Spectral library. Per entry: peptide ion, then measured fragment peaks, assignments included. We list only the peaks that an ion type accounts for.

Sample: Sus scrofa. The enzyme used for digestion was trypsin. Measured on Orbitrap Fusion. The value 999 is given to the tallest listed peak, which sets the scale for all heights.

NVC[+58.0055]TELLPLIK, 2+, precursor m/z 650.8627
-----
1) mz:129.10 int:41 (y1-H2O)
2) mz:130.09 int:41 (y1-NH3)
3) mz:147.11 int:50 (y1)
4) mz:186.12 int:999 (a2)
5) mz:211.14 int:44 (internal LP)
6) mz:214.12 int:275 (b2)
7) mz:260.20 int:60 (y2)
8) mz:324.23 int:44 (internal LLP)
9) mz:375.13 int:94 (b3)
10) mz:437.31 int:40 (internal LLPL)
11) mz:470.34 int:692 (y4)
12) mz:505.20 int:45 (internal C[+58.0055]TEL)
13) mz:583.42 int:154 (y5)
14) mz:605.23 int:59 (b5)
15) mz:696.50 int:159 (y6)
16) mz:825.55 int:164 (y7)
17) mz:926.59 int:230 (y8)
18) mz:1087.61 int:819 (y9)
-----
Match probability: 99%